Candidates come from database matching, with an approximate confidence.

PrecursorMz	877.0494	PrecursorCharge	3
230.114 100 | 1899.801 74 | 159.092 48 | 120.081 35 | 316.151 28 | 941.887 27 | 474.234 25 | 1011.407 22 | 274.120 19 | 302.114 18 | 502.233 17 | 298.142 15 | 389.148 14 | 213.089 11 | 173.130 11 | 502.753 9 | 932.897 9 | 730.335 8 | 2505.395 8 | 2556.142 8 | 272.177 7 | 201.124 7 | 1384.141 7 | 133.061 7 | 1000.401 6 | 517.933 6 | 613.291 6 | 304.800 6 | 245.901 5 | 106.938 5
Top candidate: WDESDNLLYVDHFNENMQMTK
ID confidence: low, 60%
Runners-up: -
Neutral mass: 2628.126 Da
Fragment matches: 120.081 (imm F), 159.092 (imm W), 274.120 (a2+), 302.114 (b2+)

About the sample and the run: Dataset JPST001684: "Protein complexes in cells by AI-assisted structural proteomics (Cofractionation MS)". Derived from Bacillus subtilis subsp. subtilis str. 168. The sample: strain: 168. Peptides were produced with trypsin as the protease. Instrument = Q Exactive.